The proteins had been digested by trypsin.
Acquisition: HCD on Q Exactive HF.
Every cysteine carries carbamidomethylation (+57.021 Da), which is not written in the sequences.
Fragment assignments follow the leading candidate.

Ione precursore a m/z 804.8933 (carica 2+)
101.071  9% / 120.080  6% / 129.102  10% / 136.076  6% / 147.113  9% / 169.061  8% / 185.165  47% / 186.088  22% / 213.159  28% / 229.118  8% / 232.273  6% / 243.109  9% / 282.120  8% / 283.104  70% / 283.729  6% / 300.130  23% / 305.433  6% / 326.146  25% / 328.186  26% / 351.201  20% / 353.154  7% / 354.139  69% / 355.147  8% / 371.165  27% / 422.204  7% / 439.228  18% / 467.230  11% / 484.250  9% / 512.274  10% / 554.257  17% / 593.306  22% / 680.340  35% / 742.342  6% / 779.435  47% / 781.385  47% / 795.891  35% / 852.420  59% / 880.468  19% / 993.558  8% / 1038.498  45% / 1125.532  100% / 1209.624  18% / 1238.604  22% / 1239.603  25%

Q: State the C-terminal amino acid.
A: It is lysine (K).

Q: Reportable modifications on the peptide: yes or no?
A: None to report.

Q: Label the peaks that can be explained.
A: 147.113: y1, 351.201: y3, 593.306: y6, 680.340: y7, 781.385: y8, 852.420: y9, 1038.498: y10, 1125.532: y11, 1238.604: y12, 186.088: b2, 300.130: b3, 371.165: b4, 484.250: b5, 129.102: y1-H2O, 169.061: b2-NH3, 282.120: b3-H2O, 283.104: b3-NH3, 353.154: b4-H2O, 354.139: b4-NH3, 467.230: b5-NH3, 554.257: b6-NH3, 101.071: a1, 795.891: prec-H2O++, 243.109: GNA internal, 120.080: imm F, 1239.603: y12 iso1

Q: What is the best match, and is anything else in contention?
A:
1. QGNALSWATSGGQGFK (prob. 99%)

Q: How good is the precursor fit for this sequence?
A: The calculated m/z is 804.8919, so the error is +1.8 ppm.

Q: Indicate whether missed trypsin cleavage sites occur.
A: No, none.

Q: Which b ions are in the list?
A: b2, b3, b4 and b5.